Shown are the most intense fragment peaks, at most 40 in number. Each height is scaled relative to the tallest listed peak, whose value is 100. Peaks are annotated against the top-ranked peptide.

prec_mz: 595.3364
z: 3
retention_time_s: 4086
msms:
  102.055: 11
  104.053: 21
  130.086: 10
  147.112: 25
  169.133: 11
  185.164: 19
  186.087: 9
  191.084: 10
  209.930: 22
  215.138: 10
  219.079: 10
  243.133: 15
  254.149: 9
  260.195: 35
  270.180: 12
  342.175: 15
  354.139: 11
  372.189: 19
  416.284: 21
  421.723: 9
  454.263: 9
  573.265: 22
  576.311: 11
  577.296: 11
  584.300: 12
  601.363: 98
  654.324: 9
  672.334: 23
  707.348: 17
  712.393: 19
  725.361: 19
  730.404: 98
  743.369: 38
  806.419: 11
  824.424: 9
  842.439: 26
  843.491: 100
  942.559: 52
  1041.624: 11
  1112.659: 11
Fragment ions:
  102.055 immonium E
  104.053 immonium M
  130.086 y1-NH3
  147.112 y1
  186.087 internal GQ
  191.084 a2
  215.138 internal LE-CO
  219.079 b2
  243.133 internal LE
  254.149 internal GPV
  260.195 y2
  270.180 internal VVA
  342.175 internal GQGV
  416.284 y4
  573.265 b6
  601.363 y6
  654.324 b7-H2O
  672.334 b7
  712.393 y7-H2O
  725.361 b8-H2O
  730.404 y7
  743.369 b8
  824.424 b9-H2O
  842.439 b9
  843.491 y8
  942.559 y9
  1041.624 y10
  1112.659 y11
Proposed peptide: MSTGPVVAVVLEGQGVIK, 99%
Modifications: none | Error: -2.2 ppm | Intensity explained: 82% | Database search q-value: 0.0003 | Source protein: Nucleoside diphosphate kinase (LOC116296968, A0A6P8I8H1)

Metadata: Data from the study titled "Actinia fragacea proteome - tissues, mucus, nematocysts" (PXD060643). Sample source (organism): Actinia fragacea. Experimental condition: extract: SDT buffer protein extract, trypsin digest. The enzyme used for digestion was trypsin. Instrument: Q Exactive HF; fragmentation: HCD.